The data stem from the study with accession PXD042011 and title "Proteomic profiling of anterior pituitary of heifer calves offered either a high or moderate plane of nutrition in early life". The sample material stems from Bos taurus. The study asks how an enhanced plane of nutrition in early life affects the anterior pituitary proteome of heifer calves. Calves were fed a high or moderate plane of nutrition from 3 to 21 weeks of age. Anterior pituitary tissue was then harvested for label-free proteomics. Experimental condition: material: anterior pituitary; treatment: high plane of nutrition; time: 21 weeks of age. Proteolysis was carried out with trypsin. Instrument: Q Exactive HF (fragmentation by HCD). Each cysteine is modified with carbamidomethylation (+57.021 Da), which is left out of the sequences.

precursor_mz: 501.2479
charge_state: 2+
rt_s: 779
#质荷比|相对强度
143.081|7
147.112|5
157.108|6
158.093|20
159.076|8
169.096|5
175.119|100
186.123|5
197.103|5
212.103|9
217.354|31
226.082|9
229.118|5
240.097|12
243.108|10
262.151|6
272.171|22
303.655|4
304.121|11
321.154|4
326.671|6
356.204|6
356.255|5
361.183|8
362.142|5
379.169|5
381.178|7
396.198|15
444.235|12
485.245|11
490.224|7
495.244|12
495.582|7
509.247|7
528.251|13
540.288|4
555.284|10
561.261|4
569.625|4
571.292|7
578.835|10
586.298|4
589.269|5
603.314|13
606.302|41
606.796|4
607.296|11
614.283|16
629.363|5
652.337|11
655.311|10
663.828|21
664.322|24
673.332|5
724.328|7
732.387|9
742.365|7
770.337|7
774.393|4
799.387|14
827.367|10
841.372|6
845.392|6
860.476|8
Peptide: (-17.03)-QQRPNGYR (firm, 98%)
Theoretical neutral mass: 1000.4839 Da; Precursor mass error: -2.6 ppm; Explained intensity: 41%; Bonds covered: 6 of 7; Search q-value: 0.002; Protein match: Immunoglobulin superfamily member 1 (IGSF1, A0AAA9SNC4); Neutral mass: 1000.481 Da; Stretches of unproven order: Q1-Q2
Ion assignments: 175.119: y1, 509.247: y4, 606.302: y5, 303.655: y5^2, 240.097: b2, 396.198: b3, 607.296: b5, 664.322: b6, 827.367: b7, 157.108: y1-H2O, 158.093: y1-NH3, 321.154: y2-NH3, 589.269: y5-NH3, 379.169: b3-NH3, 212.103: a2, 799.387: a7